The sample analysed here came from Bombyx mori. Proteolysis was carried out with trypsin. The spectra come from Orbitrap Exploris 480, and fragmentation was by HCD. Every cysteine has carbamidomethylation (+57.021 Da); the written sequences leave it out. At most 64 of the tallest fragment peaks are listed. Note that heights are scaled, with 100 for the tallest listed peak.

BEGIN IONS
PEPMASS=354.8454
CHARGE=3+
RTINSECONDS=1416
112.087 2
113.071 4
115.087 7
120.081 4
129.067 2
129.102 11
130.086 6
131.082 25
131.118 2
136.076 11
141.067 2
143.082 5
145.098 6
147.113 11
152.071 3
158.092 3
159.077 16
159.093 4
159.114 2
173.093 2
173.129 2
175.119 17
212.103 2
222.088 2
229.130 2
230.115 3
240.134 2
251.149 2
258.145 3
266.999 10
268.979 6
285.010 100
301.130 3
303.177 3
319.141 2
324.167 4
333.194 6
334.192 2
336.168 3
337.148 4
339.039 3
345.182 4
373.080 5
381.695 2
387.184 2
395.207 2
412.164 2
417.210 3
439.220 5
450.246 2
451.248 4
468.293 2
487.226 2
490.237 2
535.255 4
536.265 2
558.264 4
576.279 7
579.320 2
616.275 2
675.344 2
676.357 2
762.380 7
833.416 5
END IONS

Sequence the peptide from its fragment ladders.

The precursor has m/z 354.8454 and charge 3+, which gives a neutral mass of 1061.514 Da.

y fragments, read from the C-terminus, starting with one water and one proton (19.018):
y1 147.113: +128.095 = K
y3 439.220: +292.107 = perhaps E + Y (order unknown)
y4 576.279: +137.059 = H
y5 675.344: +99.065 = V
y6 762.380: +87.036 = S
y7 833.416: +71.036 = A
Step from the last y ion to MH+: 229.11 = perhaps Q + T (order unknown)

Reading the b ions from the N-terminus, with a proton (1.007) as the start:
b2 159.077: +158.070 = perhaps A + S, or G + T (order unknown)
b3 230.115: +71.038 = A

What the steps support is [158.070 Da]AASVH[292.107 Da]K; they leave the rest open.

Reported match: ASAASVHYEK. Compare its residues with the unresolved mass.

Gap 158.070 -> AS (158.069)
Gap 292.107 -> YE (292.106)
The peptide's calculated mass is 1061.514 Da.

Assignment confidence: 0.99
Assignments: 129.102 = y1-H2O+; 130.086 = y1-NH3+; 131.082 = a2+; 136.076 = Y immonium; 141.067 = b2-H2O+; 147.113 = y1+; 159.077 = b2+; 212.103 = b3-H2O+; 230.115 = b3+; 258.145 = y2-H2O+; 324.167 = int. SVH; 381.695 = y6++; 395.207 = int. ASVH; 417.210 = y7++; 439.220 = y3+; 558.264 = y4-H2O+; 576.279 = y4+; 675.344 = y5+; 762.380 = y6+; 833.416 = y7+